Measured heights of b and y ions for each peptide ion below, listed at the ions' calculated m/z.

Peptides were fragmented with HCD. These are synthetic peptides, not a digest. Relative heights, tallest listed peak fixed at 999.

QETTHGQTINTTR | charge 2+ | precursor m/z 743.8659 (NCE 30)
175.119 115 y1
258.108 115 b2
276.167 49 y2
359.156 65 b3
377.214 49 y3
442.199 82 b8++
460.204 33 b4
491.257 164 y4
514.268 475 y9++
564.791 164 y10++
597.263 82 b5
604.341 82 y5
615.315 295 y11++
654.284 49 b6
679.837 82 y12++
705.389 229 y6
782.343 33 b7
833.448 180 y7
890.469 999 y8
1027.528 377 y9
1128.576 147 y10
1229.623 164 y11

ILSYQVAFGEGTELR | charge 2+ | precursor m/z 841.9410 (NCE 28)
175.119 70 y1
227.175 220 b2
288.203 50 y2
314.207 150 b3
417.246 20 y3
575.315 200 y5
605.329 90 b5
704.398 160 b6
761.379 629 y7
775.435 70 b7
908.447 599 y8
922.503 30 b8
979.484 999 y9
1078.553 559 y10
1206.611 300 y11
1369.675 70 y12
1456.707 160 y13

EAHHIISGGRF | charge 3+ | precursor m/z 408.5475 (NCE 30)
201.087 20 b2
262.135 20 y5++
294.648 20 b5++
338.146 90 b3
379.209 30 y3
436.230 240 y4
443.748 40 y8++
475.205 220 b4
512.278 30 y9++
523.262 999 y5
588.289 120 b5
636.346 200 y6
749.430 60 y7
886.489 20 y8

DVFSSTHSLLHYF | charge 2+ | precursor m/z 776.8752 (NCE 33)
166.086 999 y1
215.103 779 b2
329.150 609 y2
362.171 250 b3
431.190 90 b8++
449.203 150 b4
458.737 130 y7++
466.208 519 y3
579.293 140 y4
596.293 200 y10++
612.804 480 b11++
669.828 400 y11++
719.362 90 y12++
774.342 150 b7
779.409 220 y6
861.374 270 b8
916.468 200 y7
974.458 350 b9
1017.515 140 y8
1087.542 799 b10
1104.547 130 y9
1191.579 200 y10
1224.601 110 b11

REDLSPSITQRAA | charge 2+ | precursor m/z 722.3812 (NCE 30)
161.092 30 y2
286.151 70 b2
401.178 999 b3
514.262 110 b4
546.299 50 y5
601.294 160 b5
642.339 559 b11++
677.857 210 b12++
785.379 60 b7
843.468 180 y8
898.463 180 b8
930.500 150 y9
999.511 130 b9
1043.584 629 y10
1127.569 70 b10
1158.611 100 y11
1287.654 80 y12

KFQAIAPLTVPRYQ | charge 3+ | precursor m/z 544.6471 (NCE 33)
147.076 192 y1
276.171 10 b2
282.150 151 y4++
294.679 20 b5++
310.140 20 y2
330.197 40 b6++
331.685 20 y5++
378.724 50 b7++
404.229 20 b3
466.241 20 y3
475.266 81 b4
485.790 20 b9++
487.277 50 y8++
563.294 999 y4
588.350 111 b5
659.388 454 b6
662.362 141 y5
756.440 20 b7
763.410 282 y6
869.524 61 b8
876.494 40 y7
970.572 50 b9
973.547 30 y8

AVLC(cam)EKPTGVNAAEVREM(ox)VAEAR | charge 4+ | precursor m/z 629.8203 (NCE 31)
171.113 789 b2
175.119 220 y1
246.156 250 y2
284.197 160 b3
375.199 40 y3
411.195 10 y7++
444.228 50 b4
446.236 60 y4
478.747 30 b9++
489.245 80 y8++
538.779 420 y9++
545.304 30 y5
573.270 60 b5
585.303 60 b11++
603.301 509 y10++
605.972 120 y17+++
620.821 90 b12++
638.819 869 y11++
648.670 190 y18+++
674.338 529 y12++
691.685 70 y19+++
701.365 150 b6
731.359 769 y13++
745.028 519 y20+++
757.708 30 b21+++
780.894 50 y14++
781.388 60 b22+++
782.723 689 y21+++
809.404 140 y15++
859.928 100 y16++
899.466 70 b8
908.455 999 y17++
956.487 110 b9
972.502 80 y18++
1037.023 70 y19++
1055.555 60 b10

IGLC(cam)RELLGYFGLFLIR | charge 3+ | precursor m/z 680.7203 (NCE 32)
171.113 60 b2
175.119 140 y1
284.197 30 b3
288.203 70 y2
365.189 50 b6++
401.287 140 y3
421.731 50 b7++
433.268 30 y7++
478.273 10 b8++
506.784 50 b9++
548.355 420 y4
588.316 30 b10++
600.329 20 b5
661.440 180 y5
690.361 20 b12++
718.461 999 y6
729.371 200 b6
798.967 30 y13++
842.455 340 b7
865.529 589 y7
878.982 110 y14++
935.524 150 y15++
955.539 150 b8
964.035 460 y16++
1012.561 430 b9
1028.593 110 y8
1085.614 390 y9
1175.624 260 b10
1198.698 60 y10
1322.693 20 b11
1379.714 40 b12

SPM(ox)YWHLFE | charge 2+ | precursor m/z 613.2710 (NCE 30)
148.060 300 y1
185.092 310 b2
295.129 999 y2
332.127 90 b3
408.213 60 y3
409.668 749 b6++
466.210 460 b7++
495.191 120 b4
521.229 100 y7++
539.744 130 b8++
545.272 400 y4
569.755 969 y8++
681.270 80 b5
731.351 250 y5
818.329 509 b6
894.414 390 y6
931.413 270 b7
1041.450 350 y7
1078.481 50 b8

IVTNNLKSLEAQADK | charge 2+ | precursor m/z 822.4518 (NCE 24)
147.113 150 y1
213.160 200 b2
262.140 170 y2
333.177 210 y3
428.250 20 b4
461.235 130 y4
532.273 250 y5
542.293 130 b5
655.377 160 b6
656.367 110 b12++
661.315 170 y6
665.852 140 y12++
716.376 999 y13++
749.399 90 b14++
765.910 220 y14++
774.399 110 y7
783.472 90 b7
861.431 509 y8
870.504 30 b8
983.588 30 b9
989.526 380 y9
1102.610 120 y10
1112.631 120 b10
1183.668 80 b11
1216.653 70 y11
1311.727 60 b12
1382.764 30 b13
1431.744 130 y13
1497.791 30 b14